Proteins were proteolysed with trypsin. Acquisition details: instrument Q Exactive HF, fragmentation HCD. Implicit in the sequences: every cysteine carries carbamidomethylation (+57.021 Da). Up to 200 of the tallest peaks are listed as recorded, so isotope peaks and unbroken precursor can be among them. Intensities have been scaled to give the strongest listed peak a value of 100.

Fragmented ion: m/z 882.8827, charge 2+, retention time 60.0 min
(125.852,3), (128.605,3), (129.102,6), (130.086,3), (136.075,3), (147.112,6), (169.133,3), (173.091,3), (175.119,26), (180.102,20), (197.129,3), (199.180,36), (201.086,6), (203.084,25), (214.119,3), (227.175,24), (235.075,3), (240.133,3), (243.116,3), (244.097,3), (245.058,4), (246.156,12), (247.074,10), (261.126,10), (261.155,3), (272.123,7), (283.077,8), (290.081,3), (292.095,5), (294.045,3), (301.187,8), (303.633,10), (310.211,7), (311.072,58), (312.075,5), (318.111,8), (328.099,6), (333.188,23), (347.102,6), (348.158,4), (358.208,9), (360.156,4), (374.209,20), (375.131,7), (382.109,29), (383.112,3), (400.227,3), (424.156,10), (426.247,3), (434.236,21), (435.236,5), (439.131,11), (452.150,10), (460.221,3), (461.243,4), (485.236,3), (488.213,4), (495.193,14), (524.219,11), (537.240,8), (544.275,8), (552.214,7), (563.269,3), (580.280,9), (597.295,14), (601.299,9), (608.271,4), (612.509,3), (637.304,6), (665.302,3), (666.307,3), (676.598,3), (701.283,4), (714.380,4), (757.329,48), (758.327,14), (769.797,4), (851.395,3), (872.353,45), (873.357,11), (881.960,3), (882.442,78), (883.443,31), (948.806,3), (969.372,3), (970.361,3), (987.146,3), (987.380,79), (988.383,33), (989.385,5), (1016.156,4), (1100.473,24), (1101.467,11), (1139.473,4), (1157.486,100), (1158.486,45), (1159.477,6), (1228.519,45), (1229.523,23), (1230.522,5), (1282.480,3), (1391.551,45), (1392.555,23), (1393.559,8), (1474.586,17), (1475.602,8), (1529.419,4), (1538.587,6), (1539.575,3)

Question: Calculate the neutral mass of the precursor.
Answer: 1763.751 Da, i.e. (m/z − 1.00728) × 2.

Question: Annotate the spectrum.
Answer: 1157.486 [y10]; 987.380 [y8]; 311.072 [internal-M(+15.99)M(+31.99)]; 757.329 [y6]; 1158.486 [y10 isotope]; 872.353 [y7]; 1391.551 [y12]; 1228.519 [y11]; 199.180 [a2]; 988.383 [y8 isotope]; 382.109 [internal-M(+15.99)M(+31.99)A]; 175.119 [y1]; 1100.473 [y9]; 227.175 [b2]; 333.188 [y3]; 1392.555 [y12 isotope]; 1229.523 [y11 isotope]; 434.236 [y4]; 374.209 [b3]; 1474.586 [y13-CH4SO]; 597.295 [y5]; 758.327 [y6 isotope]; 495.193 [internal-LM(+15.99)M(+31.99)A]; 246.156 [y2]; 873.357 [y7 isotope]; 439.131 [internal-M(+15.99)M(+31.99)AG]; 1101.467 [y9 isotope]; 424.156 [internal-LM(+15.99)M(+31.99)]; 261.126 [internal-LM(+15.99)]; 580.280 [a5]; 601.299 [b6-CH4SO]; 1475.602 [y13-CH4SO isotope]; 283.077 [internal-M(+15.99)M(+31.99)-CO]; 544.275 [b5-CH4SO]; 1393.559 [y12 2nd isotope]; 537.240 [b4]; 310.211 [b3-CH4SO]; 637.304 [a6]; 1538.587 [y13]; 312.075 [internal-M(+15.99)M(+31.99) isotope]; 292.095 [internal-M(+31.99)AG]; 989.385 [y8 2nd isotope]; 1230.522 [y11 2nd isotope]; 435.236 [y4 isotope]; 608.271 [b5]; 1139.473 [y10-H2O]; 714.380 [b7-CH4SO]; 769.797 [y13 2+]; 383.112 [internal-M(+15.99)M(+31.99)A isotope]; 665.302 [b6]; 136.075 [Y immonium]; 970.361 [y8-NH3]; 235.075 [internal-M(+31.99)A]; 969.372 [y8-H2O]

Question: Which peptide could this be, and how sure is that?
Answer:
#1 LLM(+15.99)M(+31.99)AGIDDCYTSAR - 90%

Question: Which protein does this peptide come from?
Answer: Small ribosomal subunit protein uS5 (RPS2, P15880, Homo sapiens), residues 213 to 227.